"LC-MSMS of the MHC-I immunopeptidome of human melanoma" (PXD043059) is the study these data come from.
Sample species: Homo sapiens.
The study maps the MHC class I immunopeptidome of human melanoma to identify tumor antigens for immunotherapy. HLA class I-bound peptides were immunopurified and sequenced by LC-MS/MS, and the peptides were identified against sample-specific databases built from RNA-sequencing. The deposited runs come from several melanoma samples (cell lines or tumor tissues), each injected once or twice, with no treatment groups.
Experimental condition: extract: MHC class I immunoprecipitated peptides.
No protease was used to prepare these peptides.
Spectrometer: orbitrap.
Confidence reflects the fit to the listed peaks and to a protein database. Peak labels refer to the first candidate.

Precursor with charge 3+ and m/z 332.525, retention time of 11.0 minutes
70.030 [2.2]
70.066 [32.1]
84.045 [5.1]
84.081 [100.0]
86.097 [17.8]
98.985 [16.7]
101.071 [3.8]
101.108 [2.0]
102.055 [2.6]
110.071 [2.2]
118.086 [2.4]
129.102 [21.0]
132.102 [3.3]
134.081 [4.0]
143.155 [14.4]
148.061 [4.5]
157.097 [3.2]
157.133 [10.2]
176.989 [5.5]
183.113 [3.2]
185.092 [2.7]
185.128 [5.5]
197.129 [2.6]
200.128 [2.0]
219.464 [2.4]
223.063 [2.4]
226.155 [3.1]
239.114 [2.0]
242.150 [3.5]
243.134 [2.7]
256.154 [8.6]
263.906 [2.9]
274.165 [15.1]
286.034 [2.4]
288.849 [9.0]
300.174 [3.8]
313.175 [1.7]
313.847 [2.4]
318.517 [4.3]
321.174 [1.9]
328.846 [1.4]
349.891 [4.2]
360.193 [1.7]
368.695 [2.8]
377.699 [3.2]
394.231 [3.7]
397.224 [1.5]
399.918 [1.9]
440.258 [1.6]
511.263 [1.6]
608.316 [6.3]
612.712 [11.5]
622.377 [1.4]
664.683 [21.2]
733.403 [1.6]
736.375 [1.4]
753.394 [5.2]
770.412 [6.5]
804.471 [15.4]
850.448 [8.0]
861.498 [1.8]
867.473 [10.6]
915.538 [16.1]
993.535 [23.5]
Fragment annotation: immonium P 70.066; immonium Q-NH3 84.045; immonium K-NH3 84.081; immonium L/I 86.097; immonium Q 101.071; a1 101.108; immonium H 110.071; y1 132.102; b3++ 157.097; b2 226.155; y2-H2O 242.150; y2-NH3 243.134; b6++ 300.174; b7-NH3++ 360.193; y3 397.224; internal PSGKTH 608.316; y7-NH3 753.394; y7 770.412; y8-NH3 850.448; y8 867.473
Candidate: KPSGKTHQI [very high]
Modifications: none
Formula: C43H74N14O13
Monoisotopic mass: 994.5560 Da
Share of listed intensity explained: 45%
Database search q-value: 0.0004
Protein: Treacle protein (TCOF1, Q13428)
Position in protein: 888-896